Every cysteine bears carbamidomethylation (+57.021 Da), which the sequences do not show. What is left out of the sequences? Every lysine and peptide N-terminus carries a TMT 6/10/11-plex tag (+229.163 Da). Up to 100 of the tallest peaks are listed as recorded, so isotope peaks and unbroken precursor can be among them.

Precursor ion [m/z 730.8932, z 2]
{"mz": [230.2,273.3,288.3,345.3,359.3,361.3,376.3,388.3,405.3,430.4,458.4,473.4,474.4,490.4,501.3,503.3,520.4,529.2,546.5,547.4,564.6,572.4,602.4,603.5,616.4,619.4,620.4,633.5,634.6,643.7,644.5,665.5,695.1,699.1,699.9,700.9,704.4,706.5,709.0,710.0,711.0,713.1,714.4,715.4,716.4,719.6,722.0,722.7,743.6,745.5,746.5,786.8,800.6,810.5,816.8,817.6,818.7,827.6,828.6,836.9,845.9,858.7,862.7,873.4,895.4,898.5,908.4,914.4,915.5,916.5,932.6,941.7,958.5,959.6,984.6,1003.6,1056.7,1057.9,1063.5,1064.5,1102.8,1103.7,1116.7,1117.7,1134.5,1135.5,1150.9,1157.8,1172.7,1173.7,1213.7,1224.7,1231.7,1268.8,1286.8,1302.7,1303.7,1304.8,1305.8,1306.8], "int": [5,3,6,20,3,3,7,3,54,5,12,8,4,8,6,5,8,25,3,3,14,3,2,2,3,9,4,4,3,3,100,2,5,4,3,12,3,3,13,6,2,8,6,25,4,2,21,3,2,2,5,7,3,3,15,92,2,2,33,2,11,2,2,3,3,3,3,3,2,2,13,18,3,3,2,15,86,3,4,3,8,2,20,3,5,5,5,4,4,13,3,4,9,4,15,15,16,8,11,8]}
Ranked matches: {"DLADALLDTER": "99%"}
Formula: C59[13C]4H106N15[15N]O23
Precursor mass error: -0.2 ppm
Share of listed intensity explained: 60%
Bond coverage: 10 of 10
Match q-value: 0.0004
Measured neutral mass: 1459.772 Da
Residues the ladder does not order: none
Labelled peaks: 405.3 (y_3) | 520.4 (y_4) | 633.5 (y_5) | 746.5 (y_6) | 817.6 (y_7) | 932.6 (y_8) | 1003.6 (y_9) | 1116.7 (y_10) | 345.3 (b_1) | 458.4 (b_2) | 644.5 (b_4) | 715.4 (b_5) | 828.6 (b_6) | 941.7 (b_7) | 1056.7 (b_8) | 1157.8 (b_9) | 1286.8 (b_10) | 388.3 (y_3-NH3) | 503.3 (y_4-NH3) | 810.5 (b_6-H2O) | 1268.8 (b_10-H2O) | 430.4 (a_2) | 501.3 (a_3) | 722.0 (precursor-H2O^2) | 716.4 (b_5 isotope) | 818.7 (y_7 isotope) | 1057.9 (b_8 isotope) | 1117.7 (y_10 isotope)

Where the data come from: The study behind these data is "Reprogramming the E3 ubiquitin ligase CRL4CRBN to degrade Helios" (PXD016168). Species sampled: Homo sapiens. The peptides come from proteins digested with trypsin. Which instrument and fragmentation? Orbitrap Fusion Lumos and CID. Fragment masses are of low resolution, good to about 0.5 m/z.